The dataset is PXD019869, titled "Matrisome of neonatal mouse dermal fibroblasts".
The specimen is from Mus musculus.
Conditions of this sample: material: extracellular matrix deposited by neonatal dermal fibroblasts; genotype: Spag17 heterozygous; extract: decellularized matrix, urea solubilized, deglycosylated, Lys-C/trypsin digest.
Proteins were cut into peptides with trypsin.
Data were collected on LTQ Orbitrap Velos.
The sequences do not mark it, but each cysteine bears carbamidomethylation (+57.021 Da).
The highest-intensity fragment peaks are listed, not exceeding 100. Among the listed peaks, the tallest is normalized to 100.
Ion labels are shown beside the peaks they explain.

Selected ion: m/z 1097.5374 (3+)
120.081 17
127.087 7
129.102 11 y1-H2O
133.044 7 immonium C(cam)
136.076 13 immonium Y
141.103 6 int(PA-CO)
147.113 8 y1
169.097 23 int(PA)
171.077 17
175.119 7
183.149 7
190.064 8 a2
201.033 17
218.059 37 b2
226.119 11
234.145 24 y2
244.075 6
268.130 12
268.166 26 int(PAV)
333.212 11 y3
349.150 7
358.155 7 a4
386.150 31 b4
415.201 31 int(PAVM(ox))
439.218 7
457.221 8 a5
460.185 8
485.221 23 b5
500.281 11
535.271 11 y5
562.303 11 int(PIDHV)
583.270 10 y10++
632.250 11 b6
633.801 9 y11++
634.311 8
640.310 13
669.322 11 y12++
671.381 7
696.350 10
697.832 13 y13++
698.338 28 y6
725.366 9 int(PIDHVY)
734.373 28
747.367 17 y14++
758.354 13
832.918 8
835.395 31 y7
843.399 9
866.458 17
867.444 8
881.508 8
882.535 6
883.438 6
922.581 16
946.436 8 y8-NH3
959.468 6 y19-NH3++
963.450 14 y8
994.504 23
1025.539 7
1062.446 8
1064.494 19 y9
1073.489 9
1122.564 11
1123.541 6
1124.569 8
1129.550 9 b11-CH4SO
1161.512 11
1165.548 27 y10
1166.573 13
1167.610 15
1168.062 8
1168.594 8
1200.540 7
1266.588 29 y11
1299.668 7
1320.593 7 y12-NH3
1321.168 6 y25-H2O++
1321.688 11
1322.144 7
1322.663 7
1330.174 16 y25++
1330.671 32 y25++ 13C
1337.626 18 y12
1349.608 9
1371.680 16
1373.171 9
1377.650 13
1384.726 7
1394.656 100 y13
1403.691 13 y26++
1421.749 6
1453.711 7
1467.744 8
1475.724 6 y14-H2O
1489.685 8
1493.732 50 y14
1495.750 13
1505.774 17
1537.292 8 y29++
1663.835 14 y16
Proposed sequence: GCPAVM(ox)PIDHVYGTLGIVGATTTQHYSDVSK
Confidence: 99%
Modifications: oxidation on M6 | Calculated mass: 3289.5747 Da | Matched intensity: 59% | Protein: Periostin (Postn, Q62009) | Organism: Mus musculus | Residues whose order the peaks leave open: G1-C2, P3-A4, P7-L15, G16-I17, S27-D28